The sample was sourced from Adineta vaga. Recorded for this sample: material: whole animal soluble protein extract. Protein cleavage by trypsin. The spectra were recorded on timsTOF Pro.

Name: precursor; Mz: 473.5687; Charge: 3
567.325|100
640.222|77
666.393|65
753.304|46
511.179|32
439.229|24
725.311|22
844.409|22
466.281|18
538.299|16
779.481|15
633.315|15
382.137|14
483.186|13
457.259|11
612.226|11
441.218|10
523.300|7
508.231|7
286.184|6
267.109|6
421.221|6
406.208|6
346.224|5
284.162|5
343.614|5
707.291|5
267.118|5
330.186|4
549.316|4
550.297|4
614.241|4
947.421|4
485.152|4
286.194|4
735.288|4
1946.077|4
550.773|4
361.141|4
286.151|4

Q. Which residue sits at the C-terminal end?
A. Lysine (K).

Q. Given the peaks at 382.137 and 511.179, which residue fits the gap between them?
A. A residue mass of 129.043, that of glutamate (E), matches the observed gap of 129.042.

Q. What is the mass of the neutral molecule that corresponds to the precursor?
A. The m/z less the proton mass (1.00728), all multiplied by 3, is 1417.684 Da.

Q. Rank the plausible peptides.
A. HEDEELVTYRK (99%)

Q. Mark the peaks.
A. 466.281 (y3), 567.325 (y4), 666.393 (y5), 779.481 (y6), 267.109 (b2), 382.137 (b3), 511.179 (b4), 640.222 (b5), 753.304 (b6), 286.184 (y2-NH3), 549.316 (y4-H2O), 550.297 (y4-NH3), 735.288 (b6-H2O), 483.186 (a4), 612.226 (a5), 725.311 (a6), 421.221 (TYR internal)